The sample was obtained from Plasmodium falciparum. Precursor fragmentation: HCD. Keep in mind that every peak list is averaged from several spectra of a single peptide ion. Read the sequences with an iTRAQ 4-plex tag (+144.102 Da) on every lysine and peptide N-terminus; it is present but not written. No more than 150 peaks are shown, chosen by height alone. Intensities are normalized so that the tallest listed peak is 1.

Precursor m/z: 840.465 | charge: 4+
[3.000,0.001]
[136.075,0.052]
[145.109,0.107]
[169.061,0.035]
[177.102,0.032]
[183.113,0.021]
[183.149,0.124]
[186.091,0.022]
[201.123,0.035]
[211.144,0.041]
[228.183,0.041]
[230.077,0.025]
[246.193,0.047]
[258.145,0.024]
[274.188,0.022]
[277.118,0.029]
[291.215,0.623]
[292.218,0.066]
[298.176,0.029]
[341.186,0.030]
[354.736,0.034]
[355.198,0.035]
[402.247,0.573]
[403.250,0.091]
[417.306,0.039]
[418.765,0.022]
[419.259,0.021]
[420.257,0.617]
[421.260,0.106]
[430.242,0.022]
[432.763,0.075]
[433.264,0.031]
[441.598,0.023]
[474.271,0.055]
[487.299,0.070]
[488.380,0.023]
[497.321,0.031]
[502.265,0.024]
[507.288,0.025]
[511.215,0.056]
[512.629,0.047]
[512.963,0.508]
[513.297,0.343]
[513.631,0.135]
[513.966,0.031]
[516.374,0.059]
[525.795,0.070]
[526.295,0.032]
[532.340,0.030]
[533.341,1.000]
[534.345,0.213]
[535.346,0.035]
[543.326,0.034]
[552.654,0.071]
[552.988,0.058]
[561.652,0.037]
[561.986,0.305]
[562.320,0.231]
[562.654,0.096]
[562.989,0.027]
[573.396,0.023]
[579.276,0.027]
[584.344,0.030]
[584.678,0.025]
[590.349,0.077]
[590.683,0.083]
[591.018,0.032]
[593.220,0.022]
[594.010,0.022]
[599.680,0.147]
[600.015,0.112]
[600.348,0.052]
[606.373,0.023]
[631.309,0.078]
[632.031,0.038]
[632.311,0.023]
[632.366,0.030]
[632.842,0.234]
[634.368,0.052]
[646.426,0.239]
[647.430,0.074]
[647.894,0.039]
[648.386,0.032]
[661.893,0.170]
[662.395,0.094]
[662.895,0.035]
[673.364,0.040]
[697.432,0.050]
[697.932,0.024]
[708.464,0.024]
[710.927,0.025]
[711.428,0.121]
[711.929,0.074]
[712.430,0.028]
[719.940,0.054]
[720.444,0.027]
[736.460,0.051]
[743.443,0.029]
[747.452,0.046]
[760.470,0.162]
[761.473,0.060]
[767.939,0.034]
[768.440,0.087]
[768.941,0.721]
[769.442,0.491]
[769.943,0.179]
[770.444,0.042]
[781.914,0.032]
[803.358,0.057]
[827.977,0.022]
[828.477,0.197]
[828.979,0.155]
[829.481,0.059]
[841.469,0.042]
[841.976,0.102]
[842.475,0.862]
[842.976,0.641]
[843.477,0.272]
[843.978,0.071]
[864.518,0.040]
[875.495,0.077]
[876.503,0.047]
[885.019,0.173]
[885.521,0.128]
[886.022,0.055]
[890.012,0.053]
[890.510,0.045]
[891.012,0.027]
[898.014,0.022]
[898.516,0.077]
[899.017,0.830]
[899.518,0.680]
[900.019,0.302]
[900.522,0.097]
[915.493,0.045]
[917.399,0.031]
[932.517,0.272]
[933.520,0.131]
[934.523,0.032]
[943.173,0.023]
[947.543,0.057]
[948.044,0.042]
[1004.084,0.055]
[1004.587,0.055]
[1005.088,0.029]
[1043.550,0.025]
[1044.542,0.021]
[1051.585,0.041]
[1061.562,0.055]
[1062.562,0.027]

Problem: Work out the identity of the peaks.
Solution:
* 136.075 = Y immonium
* 145.109 = intact tag
* 183.113 = internal-IS-H2O
* 183.149 = internal-IP-CO
* 201.123 = internal-IS
* 211.144 = internal-IP
* 230.077 = internal-DN
* 258.145 = internal-ISG
* 274.188 = y1-NH3
* 277.118 = internal-FE
* 291.215 = y1
* 292.218 = y1 M+1
* 298.176 = internal-PIS
* 355.198 = internal-PISG
* 402.247 = y2-H2O
* 403.250 = y2-H2O M+1
* 417.306 = b1
* 420.257 = y2
* 421.260 = y2 M+1
* 432.763 = b5++
* 433.264 = b5++ M+1
* 441.598 = b8+++
* 487.299 = internal-DKV
* 488.380 = a2
* 502.265 = internal-PISGF
* 512.963 = b10+++
* 513.297 = b10+++ M+1
* 513.631 = b10+++ M+2
* 513.966 = b10+++ M+3
* 516.374 = b2
* 525.795 = b7++
* 526.295 = b7++ M+1
* 533.341 = y3
* 534.345 = y3 M+1
* 535.346 = y3 M+2
* 561.986 = b11+++
* 562.320 = b11+++ M+1
* 562.654 = b11+++ M+2
* 562.989 = b11+++ M+3
* 573.396 = b3
* 599.680 = b12+++
* 600.015 = b12+++ M+1
* 600.348 = b12+++ M+2
* 631.309 = internal-PISGFE
* 632.031 = b13+++
* 632.311 = internal-PISGFE M+1
* 632.366 = b13+++ M+1
* 634.368 = internal-KVDF
* 646.426 = y4
* 647.430 = y4 M+1
* 661.893 = b8++
* 662.395 = b8++ M+1
* 662.895 = b8++ M+2
* 708.464 = a4
* 711.428 = b9++
* 711.929 = b9++ M+1
* 712.430 = b9++ M+2
* 736.460 = b4
* 743.443 = y5-NH3
* 760.470 = y5
* 761.473 = y5 M+1
* 768.941 = b10++
* 769.442 = b10++ M+1
* 769.943 = b10++ M+2
* 770.444 = b10++ M+3
* 781.914 = y13++
* 842.475 = b11++
* 842.976 = b11++ M+1
* 843.477 = b11++ M+2
* 843.978 = b11++ M+3
* 864.518 = b5
* 875.495 = y6
* 876.503 = y6 M+1
* 890.012 = b12-H2O++
* 890.510 = b12-H2O++ M+1
* 891.012 = b12-H2O++ M+2
* 899.017 = b12++
* 899.518 = b12++ M+1
* 900.019 = b12++ M+2
* 900.522 = b12++ M+3
* 915.493 = y7-NH3
* 932.517 = y7
* 933.520 = y7 M+1
* 934.523 = y7 M+2
* 947.543 = b13++
* 948.044 = b13++ M+1
* 1004.084 = b14++
* 1004.587 = b14++ M+1
* 1005.088 = b14++ M+2
* 1043.550 = y8-H2O
* 1044.542 = y8-H2O M+1
* 1061.562 = y8
* 1062.562 = y8 M+1

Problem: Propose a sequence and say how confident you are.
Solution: KVGYQADKVDFIPISGFEGDNLIEK, 99%